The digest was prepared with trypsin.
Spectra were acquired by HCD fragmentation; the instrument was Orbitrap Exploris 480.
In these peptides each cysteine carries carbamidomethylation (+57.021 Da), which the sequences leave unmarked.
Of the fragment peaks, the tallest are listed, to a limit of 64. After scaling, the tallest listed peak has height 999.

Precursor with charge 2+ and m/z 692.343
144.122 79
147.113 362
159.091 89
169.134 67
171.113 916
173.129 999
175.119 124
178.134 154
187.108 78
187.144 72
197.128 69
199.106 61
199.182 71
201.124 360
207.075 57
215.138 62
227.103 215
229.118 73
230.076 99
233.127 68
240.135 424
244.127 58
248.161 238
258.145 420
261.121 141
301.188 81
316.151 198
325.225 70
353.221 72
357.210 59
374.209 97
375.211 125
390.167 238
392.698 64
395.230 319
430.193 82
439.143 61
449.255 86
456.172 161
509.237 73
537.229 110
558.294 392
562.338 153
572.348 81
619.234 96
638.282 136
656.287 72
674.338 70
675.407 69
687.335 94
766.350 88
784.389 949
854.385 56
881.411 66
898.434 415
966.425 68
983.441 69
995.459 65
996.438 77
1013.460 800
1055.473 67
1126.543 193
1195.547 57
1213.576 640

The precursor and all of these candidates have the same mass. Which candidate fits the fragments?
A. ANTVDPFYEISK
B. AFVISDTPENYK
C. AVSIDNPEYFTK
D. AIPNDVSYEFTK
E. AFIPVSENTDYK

C
For the b and y ions, the match counts are 1 for A, 1 for B, 13 for C, 4 for D and 1 for E.

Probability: 99%
Fragment matches: [(147.11, "y1"), (171.11, "b2"), (173.13, "int(SI-CO)"), (187.11, "int(VS)"), (199.11, "int(PE-CO)"), (201.12, "int(SI)"), (227.10, "int(PE)"), (229.12, "int(ID)"), (230.08, "int(DN)"), (240.14, "b3-H2O"), (248.16, "y2"), (258.15, "b3"), (316.15, "int(SID)"), (353.22, "b4-H2O"), (390.17, "int(PEY)"), (392.70, "y6 2+"), (395.23, "y3"), (430.19, "int(SIDN)"), (456.17, "int(DNPE)"), (558.29, "y4"), (638.28, "int(PEYFT)"), (687.34, "y5"), (784.39, "y6"), (881.41, "y7-NH3"), (898.43, "y7"), (996.44, "y8-NH3"), (1013.46, "y8"), (1126.54, "y9"), (1213.58, "y10")]